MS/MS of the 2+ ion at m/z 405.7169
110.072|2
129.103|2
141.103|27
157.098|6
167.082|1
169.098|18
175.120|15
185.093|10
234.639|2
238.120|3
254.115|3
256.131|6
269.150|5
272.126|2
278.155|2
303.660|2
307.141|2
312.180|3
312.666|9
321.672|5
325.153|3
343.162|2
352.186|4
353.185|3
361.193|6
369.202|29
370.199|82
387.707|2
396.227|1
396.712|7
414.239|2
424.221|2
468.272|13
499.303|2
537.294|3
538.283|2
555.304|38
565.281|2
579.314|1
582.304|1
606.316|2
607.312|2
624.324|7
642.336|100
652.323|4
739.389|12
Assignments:
  175.120 y1 +R
  312.180 y2 +H
  369.202 y3 +G
  468.272 y4 +V
  234.639 y4^2
  555.304 y5 +S
  278.155 y5^2
  642.336 y6 +S
  321.672 y6^2
  739.389 y7 +P
  370.199 y7^2
  169.098 b2 +AP
  256.131 b3 +S
  343.162 b4 +S
  537.294 y5-18
  269.150 y5-18^2
  624.324 y6-18
  312.666 y6-18^2
  361.193 y7-18^2
  238.120 b3-18
  325.153 b4-18
  424.221 b5-18
  141.103 a2
  396.712 precursor-18^2
  129.103 int(VG-28)
  157.098 int(VG)
  167.082 int(PS-18)
  185.093 int(PS)
  254.115 int(PSS-18)
  272.126 int(PSS)
  110.072 imm H
Leading candidate: APSSVGHR
Confidence in the match: 0.99
Matched intensity: 93%
Backbone bonds with an ion: 7 of 7
Source protein: Probable G-protein coupled receptor 156 (GPR156, Q8NFN8)
Order not fixed by the main ion series: none

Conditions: Species of origin: Homo sapiens. Fragmentation type: HCD.